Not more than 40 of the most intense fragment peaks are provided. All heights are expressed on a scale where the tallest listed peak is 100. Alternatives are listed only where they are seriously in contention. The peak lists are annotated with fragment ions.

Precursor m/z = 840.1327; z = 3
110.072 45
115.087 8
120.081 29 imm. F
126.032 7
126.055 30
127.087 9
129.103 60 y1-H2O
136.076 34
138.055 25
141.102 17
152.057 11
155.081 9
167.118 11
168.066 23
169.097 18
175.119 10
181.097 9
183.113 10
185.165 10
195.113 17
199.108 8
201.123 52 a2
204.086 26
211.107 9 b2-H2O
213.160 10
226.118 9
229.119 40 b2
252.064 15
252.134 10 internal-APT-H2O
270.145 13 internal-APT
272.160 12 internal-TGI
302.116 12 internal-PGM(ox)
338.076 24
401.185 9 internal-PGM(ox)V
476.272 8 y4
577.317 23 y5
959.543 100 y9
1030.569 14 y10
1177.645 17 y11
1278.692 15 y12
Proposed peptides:
1. VETGILKPGM(ox)VVTFAPTAITTEVK (80%)
2. VETGILKP(ox)GMVVTFAPTAITTEVK (5%)
Positional isomers that this scan does not fully resolve.
Species: Exaiptasia diaphana; Neutral mass: 2517.376 Da

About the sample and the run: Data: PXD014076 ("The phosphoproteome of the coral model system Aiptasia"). Organism of origin: Exaiptasia diaphana. Sample details: material: whole anemones; extract: TiO2 phosphopeptide enrichment after high pH fractionation. The enzyme used for digestion was trypsin. These are deconvoluted peaks, so an ion of higher charge, the precursor included, can appear at its 1+ m/z.